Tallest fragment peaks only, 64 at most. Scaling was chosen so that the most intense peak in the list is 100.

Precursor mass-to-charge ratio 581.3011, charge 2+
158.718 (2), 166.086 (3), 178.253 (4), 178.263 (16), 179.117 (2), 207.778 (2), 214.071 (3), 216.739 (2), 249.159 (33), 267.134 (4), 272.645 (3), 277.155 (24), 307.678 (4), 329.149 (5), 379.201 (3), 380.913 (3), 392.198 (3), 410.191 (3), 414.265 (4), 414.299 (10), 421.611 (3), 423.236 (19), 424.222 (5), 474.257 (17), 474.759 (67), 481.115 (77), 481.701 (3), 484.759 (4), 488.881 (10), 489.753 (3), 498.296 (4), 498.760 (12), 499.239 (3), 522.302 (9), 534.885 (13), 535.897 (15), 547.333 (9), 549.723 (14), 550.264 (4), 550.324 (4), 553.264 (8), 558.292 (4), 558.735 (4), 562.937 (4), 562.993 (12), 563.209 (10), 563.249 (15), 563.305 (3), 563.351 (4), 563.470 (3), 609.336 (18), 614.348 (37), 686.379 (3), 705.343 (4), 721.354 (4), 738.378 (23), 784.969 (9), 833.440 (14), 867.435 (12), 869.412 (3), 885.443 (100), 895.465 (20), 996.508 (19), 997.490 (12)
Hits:
1. LYFESVRTF, near certain
Modifications: none; Elemental formula: C56H80N12O15; Theoretical neutral mass: 1160.5866 Da; Share of listed intensity explained: 41%; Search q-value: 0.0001; Source protein: Protein lifeguard 4 (TMBIM4, Q9HC24); Residues: 57-65; Organism: Homo sapiens; Precursor neutral mass: 1160.588 Da
Annotated peaks: 166.086 -> y1; 267.134 -> y2; 423.236 -> y3; 522.302 -> y4; 609.336 -> y5; 738.378 -> y6; 885.443 -> y7; 277.155 -> b2; 424.222 -> b3; 553.264 -> b4; 895.465 -> b7; 996.508 -> b8; 498.760 -> b8^2; 867.435 -> y7-H2O; 721.354 -> b6-H2O; 489.753 -> b8-H2O^2; 249.159 -> a2

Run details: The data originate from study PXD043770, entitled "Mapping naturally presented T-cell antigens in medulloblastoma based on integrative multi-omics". Sample organism: Homo sapiens. The sample: material: brain tumor tissue; clinical group: medulloblastoma; extract: HLA class I immunoprecipitation (W6/32). No protease was added before measurement. Acquisition: CID on Orbitrap Fusion Lumos.